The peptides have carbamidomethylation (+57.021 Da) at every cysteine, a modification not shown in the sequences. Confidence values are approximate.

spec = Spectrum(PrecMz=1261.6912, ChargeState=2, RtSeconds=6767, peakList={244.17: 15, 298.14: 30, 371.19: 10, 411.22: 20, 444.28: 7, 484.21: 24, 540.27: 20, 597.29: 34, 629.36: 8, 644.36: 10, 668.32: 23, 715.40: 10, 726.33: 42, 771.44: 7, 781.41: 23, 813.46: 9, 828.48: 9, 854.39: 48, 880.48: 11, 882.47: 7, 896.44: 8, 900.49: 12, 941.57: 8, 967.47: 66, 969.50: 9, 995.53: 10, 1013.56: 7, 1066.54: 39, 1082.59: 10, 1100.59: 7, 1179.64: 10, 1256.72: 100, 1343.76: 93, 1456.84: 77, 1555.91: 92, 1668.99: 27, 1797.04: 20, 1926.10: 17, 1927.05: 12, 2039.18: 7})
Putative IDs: {"ADPAELEQIVLSPAFILAAESLPK": "99%"}
Modified residues: none | Monoisotopic mass: 2521.3680 Da | Intensity explained: 85% | Protein: Collagen alpha-3(VI) chain (COL6A3, P12111) | Taxon: Homo sapiens | Neutral mass: 2521.368 Da | Order taken from the database: A1-E5, P13-F15, A19-E20, S21-L22, P23-K24
Marked peaks:
ion	m/z
y(2)	244.17
y(4)	444.28
y(6)	644.36
y(7)	715.40
y(8)	828.48
y(9)	941.57
y(12)	1256.72
y(13)	1343.76
y(14)	1456.84
y(15)	1555.91
y(16)	1668.99
y(17)	1797.04
y(18)	1926.10
y(19)	2039.18
b(5)	484.21
b(6)	597.29
b(7)	726.33
b(8)	854.39
b(9)	967.47
b(10)	1066.54
internal PAE	298.14
internal LEQ	371.19
internal PAEL	411.22
internal PAELE	540.27
internal PAELEQ	668.32

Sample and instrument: Sample organism: Homo sapiens. The sample: material: lung tissue; clinical group: adjacent non-malignant lung tissue; method: nanoLC-MS/MS, Q Exactive Plus, data-dependent, label-free. Peptide fragmentation: HCD.